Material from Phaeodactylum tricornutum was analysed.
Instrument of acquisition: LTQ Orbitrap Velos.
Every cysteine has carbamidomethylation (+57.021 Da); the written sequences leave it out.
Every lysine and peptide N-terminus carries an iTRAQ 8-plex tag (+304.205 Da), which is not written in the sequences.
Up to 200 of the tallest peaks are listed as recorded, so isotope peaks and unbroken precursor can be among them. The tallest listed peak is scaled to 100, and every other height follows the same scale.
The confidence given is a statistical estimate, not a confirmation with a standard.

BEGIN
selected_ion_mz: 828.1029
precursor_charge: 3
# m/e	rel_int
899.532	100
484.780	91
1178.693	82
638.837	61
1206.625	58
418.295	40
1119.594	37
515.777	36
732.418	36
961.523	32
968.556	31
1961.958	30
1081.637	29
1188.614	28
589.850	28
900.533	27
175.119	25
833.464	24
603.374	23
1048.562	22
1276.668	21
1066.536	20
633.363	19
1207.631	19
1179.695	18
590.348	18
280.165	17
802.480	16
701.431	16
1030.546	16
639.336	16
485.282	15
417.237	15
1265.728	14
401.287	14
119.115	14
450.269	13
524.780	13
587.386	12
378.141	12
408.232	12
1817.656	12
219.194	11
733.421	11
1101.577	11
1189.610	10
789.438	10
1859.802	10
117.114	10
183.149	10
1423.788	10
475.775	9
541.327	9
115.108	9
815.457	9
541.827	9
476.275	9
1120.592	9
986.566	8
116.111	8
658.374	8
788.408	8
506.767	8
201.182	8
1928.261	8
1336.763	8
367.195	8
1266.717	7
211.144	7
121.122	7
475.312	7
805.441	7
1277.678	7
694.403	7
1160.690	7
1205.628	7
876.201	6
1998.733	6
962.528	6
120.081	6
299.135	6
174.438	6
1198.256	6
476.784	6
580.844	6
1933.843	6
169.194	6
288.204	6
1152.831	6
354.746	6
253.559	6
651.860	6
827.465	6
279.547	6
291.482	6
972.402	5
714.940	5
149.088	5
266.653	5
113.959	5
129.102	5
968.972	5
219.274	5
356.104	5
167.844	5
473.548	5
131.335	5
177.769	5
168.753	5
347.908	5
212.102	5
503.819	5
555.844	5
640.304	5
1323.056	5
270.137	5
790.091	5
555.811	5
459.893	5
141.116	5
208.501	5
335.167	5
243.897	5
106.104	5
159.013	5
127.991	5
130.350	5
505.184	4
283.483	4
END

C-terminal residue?
R = arginine.

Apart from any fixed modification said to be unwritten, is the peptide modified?
Yes. Mods: phosphorylation on S12.

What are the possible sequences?
LGQETQSASPLS(+79.97)PTNSVLLR
Match confidence: firm, 99%

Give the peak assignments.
{"175.12": "y1+ +R", "288.20": "y2+ +L", "401.29": "y3+ +L", "587.39": "y5+ +SV", "701.43": "y6+ +N", "802.48": "y7+ +T", "899.53": "y8+ +P", "450.27": "y8++", "1066.54": "y9+ +S(+79.97)", "1276.67": "y11+ +PL", "638.84": "y11++", "418.30": "b1+ +L", "475.31": "b2+ +G", "603.37": "b3+ +Q", "732.42": "b4+ +E", "833.46": "b5+ +T", "961.52": "b6+ +Q", "1048.56": "b7+ +S", "1119.59": "b8+ +A", "1206.63": "b9+ +S", "968.56": "y9-H3PO4+", "484.78": "y9-H3PO4++", "1081.64": "y10-H3PO4+", "541.33": "y10-H3PO4++", "1178.69": "y11-H3PO4+", "589.85": "y11-H3PO4++", "1265.73": "y12-H3PO4+", "633.36": "y12-H3PO4++", "1336.76": "y13-H3PO4+", "1423.79": "y14-H3PO4+", "815.46": "b5-H2O+", "1030.55": "b7-H2O+", "1101.58": "b8-H2O+", "1188.61": "b9-H2O+", "183.15": "internal PL-CO", "211.14": "internal PL", "378.14": "internal PLS(+79.97)", "115.11": "reporter", "116.11": "reporter", "117.11": "reporter", "119.12": "reporter", "121.12": "reporter", "485.28": "y9-H3PO4++ M+1", "541.83": "y10-H3PO4++ M+1", "590.35": "y11-H3PO4++ M+1", "639.34": "y11++ M+1", "733.42": "b4+ M+1", "900.53": "y8+ M+1", "962.53": "b6+ M+1", "1120.59": "b8+ M+1", "1179.70": "y11-H3PO4+ M+1", "1189.61": "b9-H2O+ M+1", "1207.63": "b9+ M+1", "1266.72": "y12-H3PO4+ M+1", "1277.68": "y11+ M+1"}

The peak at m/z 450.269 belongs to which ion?
m/z 450.269 is y8++: the last 8 residues (PTNSVLLR), charge 2+.

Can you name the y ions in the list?
y1, y2, y3, y5, y6, y7, y8, y9 and y11.